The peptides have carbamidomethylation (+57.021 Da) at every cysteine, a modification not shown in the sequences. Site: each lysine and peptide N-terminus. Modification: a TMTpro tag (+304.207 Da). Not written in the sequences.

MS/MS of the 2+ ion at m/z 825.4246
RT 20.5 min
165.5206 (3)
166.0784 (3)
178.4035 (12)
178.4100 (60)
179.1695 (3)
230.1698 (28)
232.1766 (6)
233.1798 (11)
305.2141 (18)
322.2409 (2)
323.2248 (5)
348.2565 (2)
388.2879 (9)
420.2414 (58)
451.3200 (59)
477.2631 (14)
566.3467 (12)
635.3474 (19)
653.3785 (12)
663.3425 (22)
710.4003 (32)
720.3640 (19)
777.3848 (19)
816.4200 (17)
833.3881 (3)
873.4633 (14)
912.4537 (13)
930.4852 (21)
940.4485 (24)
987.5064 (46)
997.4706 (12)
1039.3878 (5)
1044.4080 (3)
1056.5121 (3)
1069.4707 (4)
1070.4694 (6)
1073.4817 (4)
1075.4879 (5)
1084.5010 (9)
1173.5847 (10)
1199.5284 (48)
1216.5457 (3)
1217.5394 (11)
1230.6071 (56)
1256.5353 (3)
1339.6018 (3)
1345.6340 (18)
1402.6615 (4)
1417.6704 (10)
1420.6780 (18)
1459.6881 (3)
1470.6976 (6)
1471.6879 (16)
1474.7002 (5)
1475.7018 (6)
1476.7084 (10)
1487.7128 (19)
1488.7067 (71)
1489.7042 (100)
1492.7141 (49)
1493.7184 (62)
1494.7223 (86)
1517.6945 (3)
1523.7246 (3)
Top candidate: DGWGGYGSDK
Assignment confidence: 99%
PTMs: only the fixed ones; Intensity explained: 45%; Measured neutral mass: 1648.835 Da; Stretches of unproven order: none
What each peak is: cleaved tag at 305.21 | b1 at 420.24 | y1 at 451.32 | b2 at 477.26 | y2 at 566.35 | a3 at 635.35 | y3 at 653.38 | b3 at 663.34 | y4 at 710.40 | b4 at 720.36 | b5 at 777.38 | precursor-H2O²⁺ at 816.42 | y5 at 873.46 | a6 at 912.45 | y6 at 930.49 | b6 at 940.45 | y7 at 987.51 | b7 at 997.47 | a8 at 1056.51 | b8 at 1084.50 | y8 at 1173.58 | b9 at 1199.53 | y9 at 1230.61

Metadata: Sample source (organism): Homo sapiens. The digestion used trypsin. Recorded with HCD fragmentation (instrument: Orbitrap Fusion Lumos).